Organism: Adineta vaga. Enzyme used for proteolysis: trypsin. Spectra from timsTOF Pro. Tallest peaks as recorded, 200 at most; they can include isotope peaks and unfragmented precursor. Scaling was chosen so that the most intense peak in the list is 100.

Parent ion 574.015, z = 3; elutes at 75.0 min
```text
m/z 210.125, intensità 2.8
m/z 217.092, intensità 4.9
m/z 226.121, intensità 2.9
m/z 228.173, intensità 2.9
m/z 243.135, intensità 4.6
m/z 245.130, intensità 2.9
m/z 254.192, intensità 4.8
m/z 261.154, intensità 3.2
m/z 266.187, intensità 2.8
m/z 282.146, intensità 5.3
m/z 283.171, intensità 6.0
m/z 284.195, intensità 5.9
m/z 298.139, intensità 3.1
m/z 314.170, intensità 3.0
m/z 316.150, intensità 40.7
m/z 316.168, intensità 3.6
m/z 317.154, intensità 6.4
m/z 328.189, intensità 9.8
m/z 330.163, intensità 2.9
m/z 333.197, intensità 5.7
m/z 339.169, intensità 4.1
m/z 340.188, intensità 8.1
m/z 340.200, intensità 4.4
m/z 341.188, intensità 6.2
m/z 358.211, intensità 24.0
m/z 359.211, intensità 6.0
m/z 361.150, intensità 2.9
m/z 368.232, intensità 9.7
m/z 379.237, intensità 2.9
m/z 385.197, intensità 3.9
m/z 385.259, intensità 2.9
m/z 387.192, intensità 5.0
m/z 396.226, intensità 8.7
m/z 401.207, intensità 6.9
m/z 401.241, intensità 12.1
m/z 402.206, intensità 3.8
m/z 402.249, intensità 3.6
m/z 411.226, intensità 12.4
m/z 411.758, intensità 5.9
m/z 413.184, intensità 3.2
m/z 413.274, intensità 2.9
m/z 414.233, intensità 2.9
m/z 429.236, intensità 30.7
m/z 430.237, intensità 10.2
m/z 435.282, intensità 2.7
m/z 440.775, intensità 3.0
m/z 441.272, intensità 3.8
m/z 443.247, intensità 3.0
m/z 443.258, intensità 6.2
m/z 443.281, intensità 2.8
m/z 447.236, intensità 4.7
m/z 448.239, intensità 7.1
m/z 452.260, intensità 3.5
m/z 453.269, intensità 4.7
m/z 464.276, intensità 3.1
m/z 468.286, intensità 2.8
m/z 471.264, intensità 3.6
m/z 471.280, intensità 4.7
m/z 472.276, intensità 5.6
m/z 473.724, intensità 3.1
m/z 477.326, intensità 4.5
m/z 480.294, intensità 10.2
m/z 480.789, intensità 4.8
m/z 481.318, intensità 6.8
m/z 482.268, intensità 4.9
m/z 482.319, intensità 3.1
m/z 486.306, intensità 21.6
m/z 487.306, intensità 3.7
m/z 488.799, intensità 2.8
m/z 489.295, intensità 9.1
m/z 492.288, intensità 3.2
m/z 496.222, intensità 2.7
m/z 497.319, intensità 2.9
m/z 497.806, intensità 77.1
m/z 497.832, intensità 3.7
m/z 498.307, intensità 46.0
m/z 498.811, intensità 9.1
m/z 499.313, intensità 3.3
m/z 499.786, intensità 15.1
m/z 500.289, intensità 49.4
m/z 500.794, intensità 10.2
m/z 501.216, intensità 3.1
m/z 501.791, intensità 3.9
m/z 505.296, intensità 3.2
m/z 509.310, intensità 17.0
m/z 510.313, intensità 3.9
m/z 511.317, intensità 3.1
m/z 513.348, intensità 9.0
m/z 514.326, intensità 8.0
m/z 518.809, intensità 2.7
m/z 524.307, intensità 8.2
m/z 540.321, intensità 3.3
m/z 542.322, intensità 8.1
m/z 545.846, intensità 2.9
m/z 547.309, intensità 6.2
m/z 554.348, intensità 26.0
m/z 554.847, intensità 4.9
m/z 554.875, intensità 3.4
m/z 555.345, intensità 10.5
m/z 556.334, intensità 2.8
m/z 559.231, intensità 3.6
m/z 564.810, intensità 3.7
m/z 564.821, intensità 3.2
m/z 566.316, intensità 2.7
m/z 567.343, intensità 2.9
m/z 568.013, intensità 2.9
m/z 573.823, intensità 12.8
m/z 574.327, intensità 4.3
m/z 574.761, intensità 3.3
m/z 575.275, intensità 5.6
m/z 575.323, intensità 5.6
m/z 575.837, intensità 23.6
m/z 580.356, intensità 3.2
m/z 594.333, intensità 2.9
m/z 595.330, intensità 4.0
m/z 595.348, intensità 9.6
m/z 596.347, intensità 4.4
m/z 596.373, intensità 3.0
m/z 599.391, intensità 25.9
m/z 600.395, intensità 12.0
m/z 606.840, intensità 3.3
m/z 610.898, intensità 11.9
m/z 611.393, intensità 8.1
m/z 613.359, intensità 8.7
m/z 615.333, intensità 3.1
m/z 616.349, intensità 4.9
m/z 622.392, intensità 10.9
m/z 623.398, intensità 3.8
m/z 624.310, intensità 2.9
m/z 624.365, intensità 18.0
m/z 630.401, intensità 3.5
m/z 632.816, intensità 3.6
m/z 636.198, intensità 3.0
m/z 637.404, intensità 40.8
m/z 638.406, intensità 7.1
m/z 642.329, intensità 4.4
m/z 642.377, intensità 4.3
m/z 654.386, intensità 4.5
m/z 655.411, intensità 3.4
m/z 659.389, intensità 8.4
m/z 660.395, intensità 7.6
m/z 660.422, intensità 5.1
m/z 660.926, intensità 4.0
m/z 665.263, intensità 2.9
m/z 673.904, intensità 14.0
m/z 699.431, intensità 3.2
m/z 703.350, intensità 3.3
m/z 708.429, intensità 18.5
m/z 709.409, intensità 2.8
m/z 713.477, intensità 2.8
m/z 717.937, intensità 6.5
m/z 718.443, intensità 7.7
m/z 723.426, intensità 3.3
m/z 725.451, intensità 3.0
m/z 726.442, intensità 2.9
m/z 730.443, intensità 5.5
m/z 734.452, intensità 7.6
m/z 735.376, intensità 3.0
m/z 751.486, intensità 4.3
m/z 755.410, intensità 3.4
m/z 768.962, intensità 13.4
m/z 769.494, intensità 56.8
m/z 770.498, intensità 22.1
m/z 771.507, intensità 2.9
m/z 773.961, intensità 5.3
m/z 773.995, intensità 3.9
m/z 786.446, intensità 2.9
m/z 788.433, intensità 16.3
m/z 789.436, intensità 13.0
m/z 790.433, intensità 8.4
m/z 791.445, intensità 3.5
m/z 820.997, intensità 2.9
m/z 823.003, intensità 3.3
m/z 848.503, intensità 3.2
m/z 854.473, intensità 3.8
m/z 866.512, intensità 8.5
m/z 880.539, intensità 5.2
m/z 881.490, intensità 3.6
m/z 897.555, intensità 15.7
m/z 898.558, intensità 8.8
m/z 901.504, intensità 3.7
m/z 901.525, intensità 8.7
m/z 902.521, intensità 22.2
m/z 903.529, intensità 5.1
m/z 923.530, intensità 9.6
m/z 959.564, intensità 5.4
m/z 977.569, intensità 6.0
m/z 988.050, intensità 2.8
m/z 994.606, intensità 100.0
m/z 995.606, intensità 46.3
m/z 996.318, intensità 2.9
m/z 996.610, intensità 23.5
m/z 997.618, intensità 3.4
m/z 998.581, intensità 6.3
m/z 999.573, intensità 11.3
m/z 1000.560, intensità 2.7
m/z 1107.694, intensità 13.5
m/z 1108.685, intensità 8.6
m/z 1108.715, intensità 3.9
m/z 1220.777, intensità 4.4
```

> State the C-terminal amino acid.
Lysine, symbol K.

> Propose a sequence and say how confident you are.
#1 ALTDVLLPQGLLKPNK [very high]

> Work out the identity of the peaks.
261.154 [y2], 298.139 [int(TDV-H2O)], 316.150 [int(TDV)], 317.154 [int(TDV) M+1], 328.189 [int(DVL)], 340.200 [y3-H2O], 358.211 [y3], 359.211 [y3 M+1], 396.226 [int(LPQG)], 401.207 [b4], 429.236 [int(LTDV)], 430.237 [int(LTDV) M+1], 440.775 [y8-NH3++], 441.272 [int(DVLL)], 482.268 [b5-H2O], 486.306 [y4], 487.306 [y4 M+1], 489.295 [y9-NH3++], 497.806 [y9++], 498.307 [y9++ M+1], 498.811 [y9++ M+2], 499.313 [y9++ M+3], 509.310 [int(PQGLL)], 510.313 [int(PQGLL) M+1], 545.846 [y10-NH3++], 554.348 [y10++], 554.847 [y10++ M+1], 568.013 [p-H2O+++], 595.348 [b6-H2O], 596.347 [b6-H2O M+1], 599.391 [y5], 600.395 [y5 M+1], 610.898 [y11++], 613.359 [b6], 637.404 [int(PQGLLK)], 638.406 [int(PQGLLK) M+1], 660.422 [y12++], 660.926 [y12++ M+1], 708.429 [b7-H2O], 717.937 [y13++], 718.443 [y13++ M+1], 726.442 [b7], 730.443 [b14++], 769.494 [y7], 770.498 [y7 M+1], 771.507 [y7 M+2], 880.539 [y8-NH3], 897.555 [y8], 898.558 [y8 M+1], 977.569 [y9-NH3], 994.606 [y9], 995.606 [y9 M+1], 996.610 [y9 M+2], 997.618 [y9 M+3], 1107.694 [y10], 1220.777 [y11]

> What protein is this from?
Enoyl reductase (ER) domain-containing protein (EDS130_LOCUS13721, A0A814F4N4, Adineta ricciae), residues 559 to 574 (shared; other genes: 3).

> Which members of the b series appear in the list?
b4, b6, b7 and b14.

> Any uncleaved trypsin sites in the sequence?
None were missed.